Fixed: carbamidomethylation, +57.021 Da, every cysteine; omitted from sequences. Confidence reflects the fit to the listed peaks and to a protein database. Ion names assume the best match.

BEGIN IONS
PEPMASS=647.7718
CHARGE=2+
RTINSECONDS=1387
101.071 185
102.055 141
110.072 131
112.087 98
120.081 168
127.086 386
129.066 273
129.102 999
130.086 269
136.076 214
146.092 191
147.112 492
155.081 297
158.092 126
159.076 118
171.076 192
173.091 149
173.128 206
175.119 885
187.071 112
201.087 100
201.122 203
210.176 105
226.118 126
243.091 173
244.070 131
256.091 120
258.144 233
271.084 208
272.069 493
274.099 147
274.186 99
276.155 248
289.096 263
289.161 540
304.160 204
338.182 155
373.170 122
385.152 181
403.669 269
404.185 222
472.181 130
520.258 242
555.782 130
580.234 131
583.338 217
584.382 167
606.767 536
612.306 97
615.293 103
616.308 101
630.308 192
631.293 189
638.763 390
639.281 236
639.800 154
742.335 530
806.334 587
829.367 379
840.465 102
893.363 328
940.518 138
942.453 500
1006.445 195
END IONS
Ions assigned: [(175.12, "y1 +R"), (304.16, "y2 +E"), (580.23, "y4 +EM[+15.9949]"), (806.33, "y6 +PE"), (403.67, "y6^2+"), (893.36, "y7 +S"), (1006.45, "y8 +L"), (289.10, "b2 +QC"), (158.09, "y1-NH3"), (742.34, "y6-CH4SO"), (829.37, "y7-CH4SO"), (942.45, "y8-CH4SO"), (271.08, "b2-H2O"), (272.07, "b2-NH3"), (385.15, "b3-NH3"), (472.18, "b4-NH3"), (101.07, "a1"), (638.76, "prec-H2O^2+"), (102.06, "Imm-E"), (112.09, "Imm-R-NH3")]
Putative peptide: QCLSPEEM[+15.9949]ER (secure)
Modified residues: oxidation on M8; Formula: C50H83N15O21S2; Error: -3.0 ppm; Matched intensity: 40%; Cleavages seen: 6 of 9; Source protein: Isoform 2 of Latent-transforming growth factor beta-binding protein 3 (LTBP3, Q9NS15-2); Protein positions: 1074-1083; Organism: Homo sapiens; Precursor neutral mass: 1293.529 Da; Order taken from the database: Q1-C2, P5-E6, E7-M8

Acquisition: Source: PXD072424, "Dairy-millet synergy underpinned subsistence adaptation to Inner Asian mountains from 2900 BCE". Species sampled: Homo sapiens. The peptides result from digestion with trypsin. What were the spectra measured on? Q Exactive HF.